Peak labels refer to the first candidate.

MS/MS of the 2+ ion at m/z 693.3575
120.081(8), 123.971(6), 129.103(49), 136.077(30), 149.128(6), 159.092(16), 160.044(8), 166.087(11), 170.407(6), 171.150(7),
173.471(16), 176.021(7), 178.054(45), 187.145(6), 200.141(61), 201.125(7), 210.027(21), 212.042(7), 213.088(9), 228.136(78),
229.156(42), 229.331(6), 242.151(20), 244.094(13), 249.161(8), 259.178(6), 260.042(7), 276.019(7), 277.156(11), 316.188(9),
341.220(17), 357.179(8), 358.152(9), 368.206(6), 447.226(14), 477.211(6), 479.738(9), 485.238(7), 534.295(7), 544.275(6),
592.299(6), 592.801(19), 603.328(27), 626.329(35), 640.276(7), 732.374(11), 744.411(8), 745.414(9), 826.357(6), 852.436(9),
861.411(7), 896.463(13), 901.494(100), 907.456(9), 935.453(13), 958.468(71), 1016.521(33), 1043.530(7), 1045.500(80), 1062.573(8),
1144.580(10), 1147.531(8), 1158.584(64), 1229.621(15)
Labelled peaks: imm F (120.081) | a(1) (129.103) | a(2) (200.141) | internal-IS (201.125) | b(2) (228.136) | b(3) (341.220) | y(8)++ (479.738) | y(5) (603.328) | y(6) (732.374) | y(7) (861.411) | y(8) (958.468) | y(9) (1045.500) | y(10) (1158.584) | y(11) (1229.621)
First choice: [+57.0215]-VAISPEEPFSPR (confidence 0.75) or something else (confidence 0.25)
Neutral mass: 1384.700 Da

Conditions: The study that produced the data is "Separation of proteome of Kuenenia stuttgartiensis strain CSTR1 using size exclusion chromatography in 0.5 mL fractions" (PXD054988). The sample was sourced from Candidatus Kuenenia stuttgartensis. Digestion enzyme: trypsin. Peptides were fragmented with HCD and the spectra were recorded on Orbitrap Fusion.